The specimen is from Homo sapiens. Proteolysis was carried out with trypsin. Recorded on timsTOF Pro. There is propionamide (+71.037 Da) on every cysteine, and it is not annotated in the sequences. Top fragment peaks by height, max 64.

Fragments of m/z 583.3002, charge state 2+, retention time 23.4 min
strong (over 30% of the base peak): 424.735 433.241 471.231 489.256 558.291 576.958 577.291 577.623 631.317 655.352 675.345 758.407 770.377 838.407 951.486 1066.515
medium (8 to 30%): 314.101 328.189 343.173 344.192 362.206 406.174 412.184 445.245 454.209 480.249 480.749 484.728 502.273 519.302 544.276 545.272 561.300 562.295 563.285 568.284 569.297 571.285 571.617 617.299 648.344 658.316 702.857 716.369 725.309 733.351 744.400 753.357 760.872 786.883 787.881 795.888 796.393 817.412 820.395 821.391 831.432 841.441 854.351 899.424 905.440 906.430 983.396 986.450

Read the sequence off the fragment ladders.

For the precursor at m/z 583.3002 in charge state 2+, the neutral mass is 1164.586 Da.

The y-ion series, read from the C-terminus, with a start of 19.018 (water plus a proton):
y 362.206: +343.188 = a stretch that the mass alone does not identify
y 433.241: +71.035 = A
y 561.300: +128.059 = Q
y 675.345: +114.045 = N
y 838.407: +163.062 = Y
y 951.486: +113.079 = L/I
y 1066.515: +115.029 = D
Taking the last y ion from MH+ leaves 99.08 = V

Beginning at a proton (1.007), read the b ions from the N-terminus:
b 328.189: +327.182 = a stretch that the mass alone does not identify
b 733.351: +405.162 = a stretch that the mass alone does not identify

Result: VDLYNQA[gap 343.188], incomplete where a mass is shown. L = Leu or Ile.

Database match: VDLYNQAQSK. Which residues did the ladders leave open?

QSK weighs 343.186, for the gap of 343.188.
The peptide's calculated mass is 1164.578 Da.

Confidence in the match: secure, 99%
Peak assignments:
- b3, 328.19
- y3-H2O, 344.19
- y3, 362.21
- internal-YNQ, 406.17
- y4, 433.24
- y5-NH3, 544.28
- y5, 561.30
- y6-NH3, 658.32
- y6, 675.35
- b6, 733.35
- y7-H2O, 820.40
- y7-NH3, 821.39
- y7, 838.41
- y8, 951.49
- y9, 1066.52